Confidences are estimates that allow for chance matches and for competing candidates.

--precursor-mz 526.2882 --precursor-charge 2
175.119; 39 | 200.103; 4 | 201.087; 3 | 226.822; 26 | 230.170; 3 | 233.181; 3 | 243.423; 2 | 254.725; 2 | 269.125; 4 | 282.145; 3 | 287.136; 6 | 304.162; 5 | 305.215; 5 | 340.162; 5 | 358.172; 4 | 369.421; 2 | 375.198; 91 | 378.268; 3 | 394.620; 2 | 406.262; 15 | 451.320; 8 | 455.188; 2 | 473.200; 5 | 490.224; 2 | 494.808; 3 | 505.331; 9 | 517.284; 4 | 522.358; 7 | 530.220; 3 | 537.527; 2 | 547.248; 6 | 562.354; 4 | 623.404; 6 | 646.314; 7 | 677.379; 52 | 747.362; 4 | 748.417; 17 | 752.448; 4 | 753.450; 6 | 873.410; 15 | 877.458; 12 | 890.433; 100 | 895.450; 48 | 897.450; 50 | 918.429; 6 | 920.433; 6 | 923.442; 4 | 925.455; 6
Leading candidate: [+304.2071]-TVGDAER (0.99)
Modified residues: a TMTpro tag on the N-terminus
Monoisotopic mass: 1050.5630 Da
Cleavages seen: 6 of 6
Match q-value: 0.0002
Species: Bdellovibrio bacteriovorus
Observed mass: 1050.562 Da
Peaks accounted for: 175.119: y1 | 304.162: y2 | 375.198: y3 | 490.224: y4 | 547.248: y5 | 646.314: y6 | 406.262: b1 | 505.331: b2 | 562.354: b3 | 677.379: b4 | 748.417: b5 | 877.458: b6 | 287.136: y2-NH3 | 358.172: y3-NH3 | 473.200: y4-NH3 | 530.220: y5-NH3 | 378.268: a1 | 517.284: parent-H2O^2 | 201.087: AE internal | 305.215: intact tag

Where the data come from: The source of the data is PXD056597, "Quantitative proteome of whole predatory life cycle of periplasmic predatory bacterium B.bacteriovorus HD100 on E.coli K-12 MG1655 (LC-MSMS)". Source organism: Bdellovibrio bacteriovorus HD100. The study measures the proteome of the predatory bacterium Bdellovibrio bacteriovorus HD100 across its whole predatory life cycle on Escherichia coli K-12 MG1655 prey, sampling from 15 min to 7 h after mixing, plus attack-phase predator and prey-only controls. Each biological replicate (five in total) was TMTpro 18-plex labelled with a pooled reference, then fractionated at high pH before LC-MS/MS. Sample conditions: strain: HD100 and K-12 MG1655; material: cell pellet; genotype: wild type; medium: Ca/HEPES buffer. Protease: trypsin. Instrument: Orbitrap Fusion Lumos.